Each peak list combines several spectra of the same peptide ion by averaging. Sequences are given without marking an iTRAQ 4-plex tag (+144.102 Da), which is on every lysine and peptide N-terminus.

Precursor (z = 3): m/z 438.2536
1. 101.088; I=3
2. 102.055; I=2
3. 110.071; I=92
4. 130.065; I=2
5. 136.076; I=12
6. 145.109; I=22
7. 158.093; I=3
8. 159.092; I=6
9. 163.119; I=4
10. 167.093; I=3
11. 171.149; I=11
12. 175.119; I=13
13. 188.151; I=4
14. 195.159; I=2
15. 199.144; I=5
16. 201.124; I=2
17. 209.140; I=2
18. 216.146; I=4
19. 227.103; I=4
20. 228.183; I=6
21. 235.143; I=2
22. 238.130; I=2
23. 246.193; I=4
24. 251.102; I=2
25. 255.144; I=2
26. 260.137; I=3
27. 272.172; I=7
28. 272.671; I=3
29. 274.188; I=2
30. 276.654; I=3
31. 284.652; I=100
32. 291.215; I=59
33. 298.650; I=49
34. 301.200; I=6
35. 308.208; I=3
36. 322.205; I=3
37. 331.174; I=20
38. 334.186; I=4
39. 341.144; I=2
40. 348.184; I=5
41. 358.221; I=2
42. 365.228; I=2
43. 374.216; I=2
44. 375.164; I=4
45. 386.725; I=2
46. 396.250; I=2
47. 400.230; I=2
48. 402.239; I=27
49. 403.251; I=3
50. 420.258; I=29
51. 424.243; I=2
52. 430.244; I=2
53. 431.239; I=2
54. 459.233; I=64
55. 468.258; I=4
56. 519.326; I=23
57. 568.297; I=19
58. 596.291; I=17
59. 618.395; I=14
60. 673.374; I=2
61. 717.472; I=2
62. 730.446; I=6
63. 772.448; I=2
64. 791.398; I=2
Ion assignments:
m/z 291.215: y(1)
m/z 420.258: y(2)
m/z 519.326: y(3)
m/z 618.395: y(4)
m/z 216.146: b(1)
m/z 331.174: b(2)
m/z 459.233: b(4)
m/z 596.291: b(5)
m/z 298.650: b(5) 2+
m/z 348.184: b(6) 2+
m/z 274.188: y(1)-NH3
m/z 188.151: a(1)
m/z 374.216: a(3)
m/z 431.239: a(4)
m/z 568.297: a(5)
m/z 171.149: VV-CO internal
m/z 199.144: VV internal
m/z 102.055: Imm-E
m/z 110.071: Imm-H
m/z 145.109: intact tag
Putative IDs: {"ADAGHVVVEK": "firm"}
Mods: only the fixed ones
Molecular formula: C52[13C]6H97N15[15N]2O17
Monoisotopic mass: 1311.7390 Da
Cleavages seen: 8 of 9
Source protein: Chloroplast stem-loop binding protein of 41 kDa a, chloroplastic (CSP41A, Q9LYA9)
Protein positions: 212-221
Species: Arabidopsis thaliana

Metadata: This sample is of Arabidopsis thaliana origin. Fragmented by HCD.